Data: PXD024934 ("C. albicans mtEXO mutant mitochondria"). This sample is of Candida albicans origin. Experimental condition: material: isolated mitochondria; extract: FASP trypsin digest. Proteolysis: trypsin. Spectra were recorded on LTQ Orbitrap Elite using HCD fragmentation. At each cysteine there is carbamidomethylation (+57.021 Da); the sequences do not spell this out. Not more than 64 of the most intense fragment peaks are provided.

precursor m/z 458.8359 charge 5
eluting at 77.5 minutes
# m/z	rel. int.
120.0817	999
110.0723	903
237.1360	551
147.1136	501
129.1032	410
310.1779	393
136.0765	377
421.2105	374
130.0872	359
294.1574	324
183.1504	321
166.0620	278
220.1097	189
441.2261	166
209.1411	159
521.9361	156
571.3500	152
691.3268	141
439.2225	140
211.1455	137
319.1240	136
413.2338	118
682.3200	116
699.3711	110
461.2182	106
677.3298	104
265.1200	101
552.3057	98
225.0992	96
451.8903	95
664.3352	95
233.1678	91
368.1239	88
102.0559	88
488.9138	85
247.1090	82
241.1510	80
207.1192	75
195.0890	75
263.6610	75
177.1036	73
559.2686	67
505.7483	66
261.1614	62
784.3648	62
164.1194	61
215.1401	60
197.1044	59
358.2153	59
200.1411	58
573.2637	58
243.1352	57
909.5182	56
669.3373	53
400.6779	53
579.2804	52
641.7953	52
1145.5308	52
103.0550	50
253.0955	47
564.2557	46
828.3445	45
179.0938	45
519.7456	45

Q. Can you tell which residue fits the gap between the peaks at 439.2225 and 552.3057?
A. Subtraction gives 113.0832, which matches the residue mass of leucine or isoleucine (L/I) (113.0841).

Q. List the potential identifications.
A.
* VHGFLDDHVHSHPLFIEYK | 99%

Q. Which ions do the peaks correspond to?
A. 102.06 E immonium, 110.07 H immonium, 120.08 F immonium, 129.10 y1-18, 130.09 y1-17, 136.08 Y immonium, 147.11 y1, 183.15 int. PL-28, 195.09 int. HG, 197.10 int. HS-28, 209.14 a2, 211.15 int. PL, 215.14 int. IE-28, 225.10 int. HS, 233.17 int. FL-28, 237.14 b2, 243.14 int. IE, 253.10 int. DH, 261.16 int. FL, 294.16 b3, 310.18 y2, 358.22 int. PLF, 368.12 int. DDH, 413.23 a4, 421.21 y3-18, 439.22 y3, 441.23 b4, 461.22 b8^2, 552.31 y4, 579.28 b10^2, 669.34 b6, 682.32 b12-18^2, 691.33 b12^2, 699.37 y5, 784.36 b7, 909.52 y7

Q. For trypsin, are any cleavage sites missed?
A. Zero.

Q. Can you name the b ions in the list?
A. b2, b3, b4, b6, b7, b8, b10 and b12.

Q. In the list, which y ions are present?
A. y1, y2, y3, y4, y5 and y7.